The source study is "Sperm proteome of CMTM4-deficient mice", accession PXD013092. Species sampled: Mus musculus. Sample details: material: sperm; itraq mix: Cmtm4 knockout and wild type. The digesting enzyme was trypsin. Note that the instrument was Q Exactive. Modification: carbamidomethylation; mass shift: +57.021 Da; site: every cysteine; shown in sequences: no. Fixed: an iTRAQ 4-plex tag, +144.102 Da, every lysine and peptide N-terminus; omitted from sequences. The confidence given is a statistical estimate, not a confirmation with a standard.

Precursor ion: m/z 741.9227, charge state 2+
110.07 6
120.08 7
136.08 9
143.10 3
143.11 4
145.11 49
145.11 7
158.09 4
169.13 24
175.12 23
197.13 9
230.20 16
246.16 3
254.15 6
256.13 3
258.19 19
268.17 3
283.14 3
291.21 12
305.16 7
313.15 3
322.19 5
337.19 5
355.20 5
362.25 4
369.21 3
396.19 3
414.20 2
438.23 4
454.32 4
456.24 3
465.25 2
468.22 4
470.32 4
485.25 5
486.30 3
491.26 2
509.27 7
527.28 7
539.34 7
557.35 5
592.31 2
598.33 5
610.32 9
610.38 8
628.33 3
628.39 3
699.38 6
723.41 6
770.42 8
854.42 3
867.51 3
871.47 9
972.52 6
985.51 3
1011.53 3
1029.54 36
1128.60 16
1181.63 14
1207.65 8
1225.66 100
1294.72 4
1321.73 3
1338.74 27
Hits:
1. LPVGTTATLYFR (0.99)
Modifications: only the fixed ones
Molecular formula: C67[13C]3H111N16[15N]O18
Intensity explained: 69%
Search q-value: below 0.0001
Protein: Very-long-chain enoyl-CoA reductase (Tecr, Q9CY27)
Position in protein: 68-79
Organism: Mus musculus
Measured neutral mass: 1481.831 Da
Order not fixed by the main ion series: none
Fragment assignments:
ion	m/z
imm(F)	120.08
imm(Y)	136.08
whole tag	145.11
y1-NH3+	158.09
internal PV-CO	169.13
y1+	175.12
internal PV	197.13
a1+	230.20
internal PVG	254.15
b1+	258.19
y2-NH3+	305.16
y2+	322.19
internal PVGT	355.20
b3+	454.32
internal PVGTT	456.24
y3-NH3+	468.22
y3+	485.25
internal PVGTTA	527.28
y4+	598.33
y5+	699.38
y6+	770.42
b8-H2O+	867.51
y7+	871.47
y8+	972.52
y9-H2O+	1011.53
y9+	1029.54
y10+	1128.60
y11-H2O+	1207.65
y11+	1225.66